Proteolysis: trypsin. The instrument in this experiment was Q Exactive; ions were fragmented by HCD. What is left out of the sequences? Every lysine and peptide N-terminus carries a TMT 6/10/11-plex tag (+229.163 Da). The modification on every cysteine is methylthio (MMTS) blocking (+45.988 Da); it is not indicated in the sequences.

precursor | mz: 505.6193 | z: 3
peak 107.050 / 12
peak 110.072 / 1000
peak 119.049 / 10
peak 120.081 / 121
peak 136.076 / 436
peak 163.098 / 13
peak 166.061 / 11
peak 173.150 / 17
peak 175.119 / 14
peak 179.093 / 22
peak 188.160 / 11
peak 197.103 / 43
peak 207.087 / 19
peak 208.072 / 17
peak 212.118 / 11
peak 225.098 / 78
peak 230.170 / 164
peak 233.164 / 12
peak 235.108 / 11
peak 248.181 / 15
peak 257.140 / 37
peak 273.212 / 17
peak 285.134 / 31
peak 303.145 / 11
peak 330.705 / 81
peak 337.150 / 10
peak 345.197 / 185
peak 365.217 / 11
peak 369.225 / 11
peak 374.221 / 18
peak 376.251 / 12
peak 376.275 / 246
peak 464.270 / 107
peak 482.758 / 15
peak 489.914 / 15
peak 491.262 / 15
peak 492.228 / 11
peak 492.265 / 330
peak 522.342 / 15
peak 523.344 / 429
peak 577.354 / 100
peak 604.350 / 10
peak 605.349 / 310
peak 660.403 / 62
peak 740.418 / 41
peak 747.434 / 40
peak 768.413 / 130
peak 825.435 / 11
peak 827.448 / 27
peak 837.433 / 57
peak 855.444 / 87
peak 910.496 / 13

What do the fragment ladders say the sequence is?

Precursor record: m/z 505.6193 | charge 3+ | neutral mass 1513.836 Da.

Beginning at water plus a proton (19.018), read the y ions from the C-terminus:
y1 376.275: +357.257 = K(+229.16)
y2 523.344: +147.069 = F
y3 660.403: +137.059 = H
y4 747.434: +87.031 = S
y5 910.496: +163.062 = Y
MH+ exceeds the last y ion by 604.35, corresponding to residues not identified by this step

b ions read from the N-terminal end; the starting point is a proton (1.007):
b1 345.197: +344.190 = D with the terminal +229.16
b2 492.265: +147.068 = F
b3 605.349: +113.084 = L/I
b4 768.413: +163.064 = Y
b5 855.444: +87.031 = S
Gap between the last b ion and the whole peptide (MH+, less water): 641.39 = residues not identified by this step

Matched peptide: DFLYSHFK. Calculated mass: 1513.833 Da. Note that the steps do not separate L from I.

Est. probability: 0.99
Ions assigned:
mz,ion
110.072,immonium H
136.076,immonium Y
523.344,y2
492.265,b2
605.349,b3
376.275,y1
345.197,b1
230.170,cleaved tag
768.413,b4
120.081,immonium F
464.270,a2
577.354,a3
855.444,b5
330.705,y3++
225.098,SH internal
660.403,y3
837.433,b5-H2O
197.103,SH-CO internal
740.418,a4
747.434,y4
257.140,HF-CO internal
285.134,HF internal
827.448,a5
207.087,SH-H2O internal
374.221,y4++
910.496,y5
365.217,y4-H2O++